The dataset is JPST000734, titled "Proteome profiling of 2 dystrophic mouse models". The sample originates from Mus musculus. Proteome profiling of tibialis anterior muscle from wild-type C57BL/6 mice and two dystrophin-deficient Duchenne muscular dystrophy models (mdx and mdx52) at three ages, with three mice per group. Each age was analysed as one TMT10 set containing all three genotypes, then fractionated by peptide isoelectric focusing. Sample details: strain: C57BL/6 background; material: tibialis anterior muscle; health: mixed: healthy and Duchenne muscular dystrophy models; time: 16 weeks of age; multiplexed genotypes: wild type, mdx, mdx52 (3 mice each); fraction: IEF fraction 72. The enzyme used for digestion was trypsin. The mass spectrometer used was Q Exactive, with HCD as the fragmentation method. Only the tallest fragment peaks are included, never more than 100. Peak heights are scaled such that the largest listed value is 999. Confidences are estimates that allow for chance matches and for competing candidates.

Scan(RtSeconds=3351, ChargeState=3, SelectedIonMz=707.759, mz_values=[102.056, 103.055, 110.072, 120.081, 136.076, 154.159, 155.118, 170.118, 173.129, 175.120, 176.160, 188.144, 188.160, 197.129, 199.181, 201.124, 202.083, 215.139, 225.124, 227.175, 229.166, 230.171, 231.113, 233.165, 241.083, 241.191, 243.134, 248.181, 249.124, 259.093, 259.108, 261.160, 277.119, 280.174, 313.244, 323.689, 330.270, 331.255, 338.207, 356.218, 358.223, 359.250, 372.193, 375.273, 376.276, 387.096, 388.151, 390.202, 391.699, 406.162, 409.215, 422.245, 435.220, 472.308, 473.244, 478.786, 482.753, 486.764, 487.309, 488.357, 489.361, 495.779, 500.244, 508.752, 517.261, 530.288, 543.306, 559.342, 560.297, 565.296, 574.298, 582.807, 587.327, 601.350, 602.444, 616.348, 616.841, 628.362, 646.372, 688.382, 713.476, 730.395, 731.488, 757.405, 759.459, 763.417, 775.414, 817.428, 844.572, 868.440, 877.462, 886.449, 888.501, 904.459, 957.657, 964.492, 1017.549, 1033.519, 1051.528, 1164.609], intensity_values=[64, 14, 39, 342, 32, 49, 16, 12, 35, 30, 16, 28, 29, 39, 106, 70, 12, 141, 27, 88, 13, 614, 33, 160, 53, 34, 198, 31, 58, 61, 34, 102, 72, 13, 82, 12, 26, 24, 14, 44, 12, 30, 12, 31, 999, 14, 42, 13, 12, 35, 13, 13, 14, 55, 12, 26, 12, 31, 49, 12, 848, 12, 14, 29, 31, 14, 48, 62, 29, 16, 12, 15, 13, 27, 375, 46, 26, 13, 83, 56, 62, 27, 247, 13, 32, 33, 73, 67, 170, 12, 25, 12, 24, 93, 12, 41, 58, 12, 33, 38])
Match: LSSNK[TMT6plex]EEFILEILK[TMT6plex]
Chance of being right: 0.99
Modified residues: a TMT 6/10/11-plex tag on K5 and a TMT 6/10/11-plex tag on K14 | Chemical formula: C92[13C]8H167N19[15N]2O28 | Theoretical neutral mass: 2120.2499 Da | Matched intensity: 80% | From protein: Titin (Ttn, A2ASS6) | Location: 34689-34702
Fragment ions: 376.276: y(1)+; 489.361: y(2)+; 602.444: y(3)+; 731.488: y(4)+; 844.572: y(5)+; 957.657: y(6)+; 201.124: b(2)+; 759.459: b(5)+; 888.501: b(6)+; 1017.549: b(7)+; 1164.609: b(8)+; 582.807: b(8)++; 359.250: y(1)-NH3+; 713.476: y(4)-H2O+; 574.298: b(8)-NH3++; 173.129: a(2)+; 199.181: internal-IL-CO; 202.083: internal-SN; 215.139: internal-LE-CO; 225.124: internal-LE-H2O; 227.175: internal-IL; 233.165: internal-FI-CO; 241.083: internal-EE-H2O; 243.134: internal-LE; 249.124: internal-EF-CO; 259.093: internal-EE; 259.108: internal-EF-H2O; 261.160: internal-FI; 277.119: internal-EF; 338.207: internal-ILE-H2O; 356.218: internal-ILE; 372.193: internal-EFI-H2O; 388.151: internal-EEF-H2O; 390.202: internal-EFI; 406.162: internal-EEF; 472.308: internal-NK[TMT6plex]; 487.309: internal-K[TMT6plex]E; 559.342: internal-SNK[TMT6plex]; 601.350: internal-NK[TMT6plex]E; 616.348: internal-K[TMT6plex]EE; 646.372: internal-SSNK[TMT6plex]; 688.382: internal-SNK[TMT6plex]E; 730.395: internal-NK[TMT6plex]EE; 763.417: internal-K[TMT6plex]EEF; 102.056: imm(E); 120.081: imm(F); 230.171: whole tag